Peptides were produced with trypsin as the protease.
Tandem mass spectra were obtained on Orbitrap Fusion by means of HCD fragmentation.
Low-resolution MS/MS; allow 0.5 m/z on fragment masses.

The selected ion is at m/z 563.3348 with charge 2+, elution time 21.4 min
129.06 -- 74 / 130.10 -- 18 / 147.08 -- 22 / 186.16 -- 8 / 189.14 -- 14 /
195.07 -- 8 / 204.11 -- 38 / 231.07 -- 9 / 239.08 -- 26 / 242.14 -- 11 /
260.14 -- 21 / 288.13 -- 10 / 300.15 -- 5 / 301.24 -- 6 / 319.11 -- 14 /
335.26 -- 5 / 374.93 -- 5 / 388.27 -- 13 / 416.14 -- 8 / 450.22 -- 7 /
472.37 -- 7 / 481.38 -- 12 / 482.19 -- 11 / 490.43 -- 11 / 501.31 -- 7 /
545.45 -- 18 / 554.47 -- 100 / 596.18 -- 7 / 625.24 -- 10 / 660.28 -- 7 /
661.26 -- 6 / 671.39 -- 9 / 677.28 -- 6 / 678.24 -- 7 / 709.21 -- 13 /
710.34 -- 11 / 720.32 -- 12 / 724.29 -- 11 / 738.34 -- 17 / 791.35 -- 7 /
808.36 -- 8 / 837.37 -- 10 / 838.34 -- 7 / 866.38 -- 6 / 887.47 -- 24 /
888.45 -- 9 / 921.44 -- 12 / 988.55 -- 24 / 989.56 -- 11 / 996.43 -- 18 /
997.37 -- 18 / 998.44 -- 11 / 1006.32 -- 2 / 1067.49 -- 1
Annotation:
129.06 y1-H2O
147.08 y1
239.08 b2
242.14 y2-H2O
260.14 y2
388.27 y3
490.43 b9^2
501.31 y4
554.47 prec-H2O^2
625.24 b6
671.39 y6
720.32 b7-H2O
738.34 b7
866.38 b8
887.47 y8
888.45 y8+i
988.55 y9
989.56 y9+i
Best hit: HTTDGLLKLK
Est. probability: 0.99
Elemental formula: C50H88N14O15 | Explained intensity: 53% | Bonds covered: 7 of 9 | Order not shown by the fragments: T3-D4, G5-L6